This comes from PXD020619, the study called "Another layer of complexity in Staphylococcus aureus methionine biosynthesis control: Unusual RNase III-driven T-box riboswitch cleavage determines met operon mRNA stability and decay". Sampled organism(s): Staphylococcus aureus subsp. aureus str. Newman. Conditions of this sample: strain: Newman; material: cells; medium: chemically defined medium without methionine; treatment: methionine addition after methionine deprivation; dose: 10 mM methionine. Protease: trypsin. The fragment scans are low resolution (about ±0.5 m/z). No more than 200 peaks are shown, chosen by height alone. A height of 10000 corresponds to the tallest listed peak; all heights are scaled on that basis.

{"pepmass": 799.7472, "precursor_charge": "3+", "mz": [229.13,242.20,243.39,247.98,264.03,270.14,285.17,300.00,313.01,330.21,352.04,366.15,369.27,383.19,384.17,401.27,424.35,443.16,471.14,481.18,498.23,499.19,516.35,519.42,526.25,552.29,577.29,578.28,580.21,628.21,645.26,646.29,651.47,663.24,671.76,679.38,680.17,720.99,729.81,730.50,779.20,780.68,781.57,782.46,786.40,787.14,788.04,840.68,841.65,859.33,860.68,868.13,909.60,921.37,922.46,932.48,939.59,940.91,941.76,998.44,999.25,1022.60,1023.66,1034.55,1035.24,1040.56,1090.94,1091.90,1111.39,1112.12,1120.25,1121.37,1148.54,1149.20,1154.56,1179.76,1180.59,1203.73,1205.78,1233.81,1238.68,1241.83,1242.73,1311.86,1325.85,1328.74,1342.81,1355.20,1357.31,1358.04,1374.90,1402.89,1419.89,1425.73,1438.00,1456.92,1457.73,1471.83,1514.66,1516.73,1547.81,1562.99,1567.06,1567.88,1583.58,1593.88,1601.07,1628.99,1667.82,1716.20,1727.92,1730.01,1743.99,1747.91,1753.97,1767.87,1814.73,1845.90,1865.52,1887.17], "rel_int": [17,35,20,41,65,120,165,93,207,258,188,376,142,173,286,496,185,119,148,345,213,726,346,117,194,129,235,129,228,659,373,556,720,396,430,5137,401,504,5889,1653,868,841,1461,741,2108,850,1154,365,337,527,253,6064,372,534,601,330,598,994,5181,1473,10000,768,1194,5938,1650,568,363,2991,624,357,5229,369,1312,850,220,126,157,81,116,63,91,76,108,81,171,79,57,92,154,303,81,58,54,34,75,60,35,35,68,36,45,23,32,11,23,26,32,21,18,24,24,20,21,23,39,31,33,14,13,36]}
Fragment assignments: y6 at 651.47, y7 at 780.68, y8 at 909.60, y9 at 1023.66, y12 at 1358.04, y12^2 at 679.38, y13^2 at 729.81, y14^2 at 786.40, y15^2 at 868.13, y16^2 at 941.76, y16^3 at 628.21, y17^2 at 999.25, y18^2 at 1034.55, y19^2 at 1091.90, y20^2 at 1120.25, y21^2 at 1148.54, b4 at 330.21, b5 at 401.27, b6 at 516.35, b7 at 663.24, b9 at 939.59, b10 at 1040.56, y13-H2O^2 at 720.99, y20-H2O^2 at 1111.39, b5-NH3 at 384.17, b6-H2O at 498.23, b6-NH3 at 499.19, b7-H2O at 645.26, b7-NH3 at 646.29, b9-H2O at 921.37, b9-NH3 at 922.46, b10-H2O at 1022.60
Call: TGGNADFYITPTK(+8.01)NEEVQAVVK(+8.01)
Posterior probability: 99%
Calculated monoisotopic mass: 2396.2195 Da | Explained intensity: 74% | Bonds covered: 14 of 21 | Protein match: UDP-N-acetylenolpyruvoylglucosamine reductase (murB, A6QF47) | Position in protein: 33-54 | Observed mass: 2396.220 Da